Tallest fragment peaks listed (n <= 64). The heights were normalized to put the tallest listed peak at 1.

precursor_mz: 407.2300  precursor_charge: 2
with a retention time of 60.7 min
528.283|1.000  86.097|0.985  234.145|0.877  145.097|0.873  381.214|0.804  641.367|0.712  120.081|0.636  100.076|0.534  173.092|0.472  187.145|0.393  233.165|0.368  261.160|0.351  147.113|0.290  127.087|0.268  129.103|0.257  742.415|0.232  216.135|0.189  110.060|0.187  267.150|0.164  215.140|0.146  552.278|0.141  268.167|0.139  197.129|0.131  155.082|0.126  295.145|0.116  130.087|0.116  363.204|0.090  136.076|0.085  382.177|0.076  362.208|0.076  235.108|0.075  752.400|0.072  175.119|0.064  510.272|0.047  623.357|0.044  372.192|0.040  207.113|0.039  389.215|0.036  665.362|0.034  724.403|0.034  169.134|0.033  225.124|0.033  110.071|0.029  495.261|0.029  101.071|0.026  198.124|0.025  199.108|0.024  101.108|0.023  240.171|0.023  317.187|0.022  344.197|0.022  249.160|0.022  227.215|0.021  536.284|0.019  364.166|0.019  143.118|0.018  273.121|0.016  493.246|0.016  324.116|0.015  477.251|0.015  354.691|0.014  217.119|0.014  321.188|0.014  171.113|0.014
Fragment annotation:
imm. L/I 86.097
imm. K 101.108
imm. F 120.081
y1-H2O 129.103
y1-NH3 130.087
a2 145.097
y1 147.113
b2-H2O 155.082
b2 173.092
internal TL-CO 187.145
internal TL-H2O 197.129
internal FS-CO 207.113
internal TL 215.140
y2-H2O 216.135
y2-NH3 217.119
internal LF-CO 233.165
y2 234.145
internal FS 235.108
internal LF 261.160
internal FF-CO 267.150
b3-H2O 268.167
internal FF 295.145
y5 2+ 321.188
internal TLF-H2O 344.197
internal TLF 362.208
y3-H2O 363.204
internal FFS-H2O 364.166
y3 381.214
internal FFS 382.177
internal LFFS 495.261
y4-H2O 510.272
y4 528.283
y5-H2O 623.357
y5 641.367
y6-H2O 724.403
y6 742.415
Match: ATLFFSK 0.99
Molecular formula: C40H60N8O10
Monoisotopic mass: 812.4432 Da
Mass error: +2.7 ppm
Cleavages seen: 6 of 6
Neutral mass: 812.445 Da
Order not fixed by the main ion series: none

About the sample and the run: The sample derives from Danio rerio. The digesting enzyme was trypsin. Ion dissociation was performed by HCD.